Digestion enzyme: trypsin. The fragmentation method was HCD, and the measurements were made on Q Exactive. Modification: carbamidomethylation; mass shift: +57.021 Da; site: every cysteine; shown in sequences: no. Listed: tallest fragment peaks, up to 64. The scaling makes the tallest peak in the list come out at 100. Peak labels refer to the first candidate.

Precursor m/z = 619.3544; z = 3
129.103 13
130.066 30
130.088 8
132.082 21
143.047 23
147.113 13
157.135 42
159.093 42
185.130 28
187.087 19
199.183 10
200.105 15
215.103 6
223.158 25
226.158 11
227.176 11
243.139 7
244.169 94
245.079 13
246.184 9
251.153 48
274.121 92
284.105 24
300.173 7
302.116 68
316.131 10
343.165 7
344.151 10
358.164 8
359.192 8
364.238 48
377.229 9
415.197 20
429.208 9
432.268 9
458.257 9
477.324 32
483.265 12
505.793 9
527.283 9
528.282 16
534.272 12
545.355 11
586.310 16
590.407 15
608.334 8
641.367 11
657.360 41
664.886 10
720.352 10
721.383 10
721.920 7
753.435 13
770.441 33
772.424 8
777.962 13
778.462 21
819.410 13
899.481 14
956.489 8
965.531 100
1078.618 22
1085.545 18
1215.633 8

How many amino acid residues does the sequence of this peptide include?
It contains 15 residues.

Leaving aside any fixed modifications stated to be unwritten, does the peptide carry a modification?
No.

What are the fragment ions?
* 129.103 = y1-H2O
* 130.088 = y1-NH3
* 147.113 = y1
* 159.093 = imm. W
* 246.184 = y2
* 274.121 = a2
* 284.105 = b2-H2O
* 302.116 = b2
* 364.238 = internal-ILH
* 377.229 = y6^2
* 415.197 = b3
* 432.268 = y3
* 477.324 = internal-LILH
* 483.265 = y8^2
* 528.282 = b4
* 534.272 = internal-PDAHL
* 545.355 = y4
* 608.334 = y10^2
* 641.367 = b5
* 664.886 = y11^2
* 720.352 = internal-PDAHLW
* 753.435 = y6
* 777.962 = y13^2
* 778.462 = y13^2 13C
* 965.531 = y8
* 1078.618 = y9

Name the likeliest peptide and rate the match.
DWLILHIPDAHLWVK (99%)

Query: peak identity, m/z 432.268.
Peak m/z 432.268 -> y3: the last 3 residues (WVK), charge 1+.

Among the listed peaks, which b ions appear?
b2, b3, b4 and b5.

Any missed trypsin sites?
It has none.